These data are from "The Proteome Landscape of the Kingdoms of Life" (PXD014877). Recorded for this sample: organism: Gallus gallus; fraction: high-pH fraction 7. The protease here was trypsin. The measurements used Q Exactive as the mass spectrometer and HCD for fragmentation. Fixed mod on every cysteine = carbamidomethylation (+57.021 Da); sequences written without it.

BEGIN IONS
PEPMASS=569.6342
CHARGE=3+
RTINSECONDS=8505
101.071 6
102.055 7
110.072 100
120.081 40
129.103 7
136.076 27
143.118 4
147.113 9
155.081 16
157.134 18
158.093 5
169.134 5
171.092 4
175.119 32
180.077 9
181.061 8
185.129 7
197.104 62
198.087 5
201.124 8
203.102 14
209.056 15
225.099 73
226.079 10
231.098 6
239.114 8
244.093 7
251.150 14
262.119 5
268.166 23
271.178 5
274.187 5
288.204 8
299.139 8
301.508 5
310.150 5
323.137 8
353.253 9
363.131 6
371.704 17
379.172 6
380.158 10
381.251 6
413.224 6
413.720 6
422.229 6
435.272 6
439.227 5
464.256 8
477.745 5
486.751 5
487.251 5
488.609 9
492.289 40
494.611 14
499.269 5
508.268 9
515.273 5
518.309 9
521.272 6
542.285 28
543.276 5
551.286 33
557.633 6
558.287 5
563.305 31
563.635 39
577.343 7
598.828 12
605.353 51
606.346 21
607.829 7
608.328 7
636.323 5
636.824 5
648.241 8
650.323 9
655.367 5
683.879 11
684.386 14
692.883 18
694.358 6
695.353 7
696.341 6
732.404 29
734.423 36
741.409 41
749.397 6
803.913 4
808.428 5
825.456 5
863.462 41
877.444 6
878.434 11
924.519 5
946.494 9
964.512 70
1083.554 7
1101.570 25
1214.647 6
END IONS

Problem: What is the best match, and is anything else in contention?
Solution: (pyro)-QNPGLLHTEELGFLR [confident, 99%]

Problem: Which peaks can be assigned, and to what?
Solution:
101.071	immonium Q
102.055	immonium E
110.072	immonium H
120.081	immonium F
155.081	PG internal
158.093	y1-NH3
175.119	y1
198.087	a2
203.102	TE-CO internal
209.056	b2-NH3
226.079	b2
231.098	TE internal
239.114	HT internal
251.150	LH internal
268.166	PGL internal
271.178	y2-NH3
288.204	y2
323.137	b3
363.131	b4-NH3
380.158	b4
381.251	PGLL internal
413.720	b8-H2O²⁺
435.272	y3
492.289	y4
494.611	y13³⁺
518.309	PGLLH internal
542.285	y9-H2O²⁺
551.286	y9²⁺
563.635	precursor-H2O³⁺
598.828	y10-H2O²⁺
607.829	y10²⁺
608.328	y10²⁺ isotope
636.824	b12²⁺
655.367	y11-H2O²⁺
683.879	y12-H2O²⁺
684.386	y12-H2O²⁺ isotope
692.883	y12²⁺
732.404	y13-H2O²⁺
734.423	y6
741.409	y13²⁺
863.462	y7
946.494	y8-H2O
964.512	y8
1083.554	y9-H2O
1101.570	y9
1214.647	y10